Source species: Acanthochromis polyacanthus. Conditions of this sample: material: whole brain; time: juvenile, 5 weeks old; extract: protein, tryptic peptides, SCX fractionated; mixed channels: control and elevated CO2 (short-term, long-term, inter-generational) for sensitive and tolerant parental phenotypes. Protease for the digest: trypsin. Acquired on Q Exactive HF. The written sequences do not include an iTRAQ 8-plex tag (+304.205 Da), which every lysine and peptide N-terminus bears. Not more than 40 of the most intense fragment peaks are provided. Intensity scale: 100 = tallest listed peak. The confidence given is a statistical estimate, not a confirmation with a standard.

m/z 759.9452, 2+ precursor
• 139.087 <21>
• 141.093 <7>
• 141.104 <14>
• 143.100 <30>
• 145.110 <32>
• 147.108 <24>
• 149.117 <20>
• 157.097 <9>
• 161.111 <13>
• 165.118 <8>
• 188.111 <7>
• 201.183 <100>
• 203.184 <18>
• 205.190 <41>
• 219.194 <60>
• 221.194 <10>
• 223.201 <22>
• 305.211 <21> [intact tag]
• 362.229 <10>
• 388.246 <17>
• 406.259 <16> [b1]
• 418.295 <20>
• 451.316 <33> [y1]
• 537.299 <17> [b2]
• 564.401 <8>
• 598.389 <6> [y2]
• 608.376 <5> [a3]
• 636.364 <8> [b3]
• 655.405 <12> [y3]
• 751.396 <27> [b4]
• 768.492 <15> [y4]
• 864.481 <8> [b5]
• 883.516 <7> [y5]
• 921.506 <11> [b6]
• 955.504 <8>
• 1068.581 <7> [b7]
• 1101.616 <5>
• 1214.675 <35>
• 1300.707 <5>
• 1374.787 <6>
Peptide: TMVDLGFK [0.99]
Elemental formula: C55[13C]14H115N15[15N]2O18S; Calculated mass: 1517.8737 Da; Bond coverage: 7 of 7; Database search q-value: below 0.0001; Precursor neutral mass: 1517.876 Da